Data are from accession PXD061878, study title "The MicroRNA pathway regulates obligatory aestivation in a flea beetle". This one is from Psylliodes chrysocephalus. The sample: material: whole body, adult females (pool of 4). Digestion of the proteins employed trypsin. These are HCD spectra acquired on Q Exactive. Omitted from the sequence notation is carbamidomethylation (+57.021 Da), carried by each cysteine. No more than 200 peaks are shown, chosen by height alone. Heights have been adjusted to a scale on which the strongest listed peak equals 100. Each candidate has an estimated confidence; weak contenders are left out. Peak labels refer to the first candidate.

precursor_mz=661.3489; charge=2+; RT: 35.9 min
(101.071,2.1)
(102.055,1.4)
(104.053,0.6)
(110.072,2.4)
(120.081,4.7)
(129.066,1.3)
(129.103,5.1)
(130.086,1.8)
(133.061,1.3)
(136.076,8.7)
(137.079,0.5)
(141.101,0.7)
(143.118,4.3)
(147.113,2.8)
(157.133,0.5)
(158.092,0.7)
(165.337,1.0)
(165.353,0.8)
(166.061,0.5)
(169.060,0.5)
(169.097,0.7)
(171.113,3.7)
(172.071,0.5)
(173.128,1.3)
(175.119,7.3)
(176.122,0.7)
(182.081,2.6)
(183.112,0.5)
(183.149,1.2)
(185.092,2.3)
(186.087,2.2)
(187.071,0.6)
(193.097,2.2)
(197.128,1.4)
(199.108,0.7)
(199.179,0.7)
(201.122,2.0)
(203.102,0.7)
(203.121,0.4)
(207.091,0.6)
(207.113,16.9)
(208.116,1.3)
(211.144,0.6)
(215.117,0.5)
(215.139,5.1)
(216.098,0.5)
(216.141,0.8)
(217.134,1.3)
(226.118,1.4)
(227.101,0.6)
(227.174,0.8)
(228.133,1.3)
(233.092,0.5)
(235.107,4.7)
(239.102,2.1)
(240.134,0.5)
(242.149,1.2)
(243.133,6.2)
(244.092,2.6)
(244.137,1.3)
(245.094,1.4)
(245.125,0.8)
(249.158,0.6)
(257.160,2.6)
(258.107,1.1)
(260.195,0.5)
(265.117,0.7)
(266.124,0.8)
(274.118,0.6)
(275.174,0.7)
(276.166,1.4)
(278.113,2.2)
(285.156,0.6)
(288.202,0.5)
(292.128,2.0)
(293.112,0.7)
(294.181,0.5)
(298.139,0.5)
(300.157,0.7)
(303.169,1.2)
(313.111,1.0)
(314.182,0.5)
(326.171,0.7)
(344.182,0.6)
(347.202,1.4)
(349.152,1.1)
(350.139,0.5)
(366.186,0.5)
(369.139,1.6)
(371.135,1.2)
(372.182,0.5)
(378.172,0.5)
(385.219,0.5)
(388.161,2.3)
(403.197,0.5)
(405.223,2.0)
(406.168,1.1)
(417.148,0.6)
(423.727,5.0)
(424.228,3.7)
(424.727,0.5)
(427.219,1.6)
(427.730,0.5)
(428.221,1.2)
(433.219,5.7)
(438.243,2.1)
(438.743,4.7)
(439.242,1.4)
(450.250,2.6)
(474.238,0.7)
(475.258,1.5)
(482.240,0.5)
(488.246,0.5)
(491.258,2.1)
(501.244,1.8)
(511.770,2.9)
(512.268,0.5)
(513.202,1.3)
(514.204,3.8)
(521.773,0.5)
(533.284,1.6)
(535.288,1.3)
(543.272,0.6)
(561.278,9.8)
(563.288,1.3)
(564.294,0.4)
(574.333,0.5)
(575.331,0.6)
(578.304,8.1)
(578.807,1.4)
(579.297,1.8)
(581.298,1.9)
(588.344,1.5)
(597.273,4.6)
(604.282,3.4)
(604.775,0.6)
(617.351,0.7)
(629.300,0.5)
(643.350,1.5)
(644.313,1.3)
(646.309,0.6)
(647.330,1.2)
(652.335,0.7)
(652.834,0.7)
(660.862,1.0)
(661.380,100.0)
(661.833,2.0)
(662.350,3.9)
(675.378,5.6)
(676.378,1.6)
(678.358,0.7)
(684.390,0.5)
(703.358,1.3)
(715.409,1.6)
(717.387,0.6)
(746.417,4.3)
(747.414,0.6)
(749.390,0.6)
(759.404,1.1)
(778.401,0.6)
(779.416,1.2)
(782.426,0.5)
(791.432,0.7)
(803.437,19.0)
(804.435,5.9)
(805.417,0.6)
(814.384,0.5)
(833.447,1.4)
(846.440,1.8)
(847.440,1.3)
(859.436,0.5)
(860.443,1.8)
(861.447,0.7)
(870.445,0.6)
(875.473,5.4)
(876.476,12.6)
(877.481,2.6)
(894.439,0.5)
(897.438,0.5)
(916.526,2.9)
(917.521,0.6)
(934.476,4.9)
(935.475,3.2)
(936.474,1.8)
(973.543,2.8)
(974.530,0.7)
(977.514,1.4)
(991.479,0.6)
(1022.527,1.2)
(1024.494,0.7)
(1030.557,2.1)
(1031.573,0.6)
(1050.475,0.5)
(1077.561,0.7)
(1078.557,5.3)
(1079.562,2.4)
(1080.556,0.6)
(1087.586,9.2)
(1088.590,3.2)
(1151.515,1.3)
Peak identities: 101.071 [Imm-Q], 120.081 [Imm-F], 158.092 [y1-NH3], 172.071 [internal GGG], 175.119 [y1], 176.122 [y1 isotope], 207.113 [a2], 208.116 [a2 isotope], 216.098 [internal GAS], 228.133 [internal GGL], 235.107 [b2], 242.149 [internal LGA], 274.118 [b3-H2O], 276.166 [y2], 285.156 [internal GGGL], 292.128 [b3], 347.202 [y3], 349.152 [b4], 388.161 [b5-H2O], 406.168 [b5], 450.250 [y9-NH3++], 475.258 [y4], 501.244 [b6-H2O], 535.288 [y12-H2O++], 588.344 [y5], 629.300 [b8-H2O], 652.335 [parent-H2O++], 652.834 [parent-NH3++], 675.378 [y6], 676.378 [y6 isotope], 746.417 [y7], 747.414 [y7 isotope], 803.437 [y8], 804.435 [y8 isotope], 916.526 [y9], 973.543 [y10], 1030.557 [y11], 1087.586 [y12], 1088.590 [y12 isotope]
First choice: SFGGGLGASLQATR
Estimated probability: 0.99
Modified residues: none; Molecular formula: C56H92N18O19; Intensity explained: 25%; Precursor neutral mass: 1320.683 Da; Order not shown by the fragments: S1-F2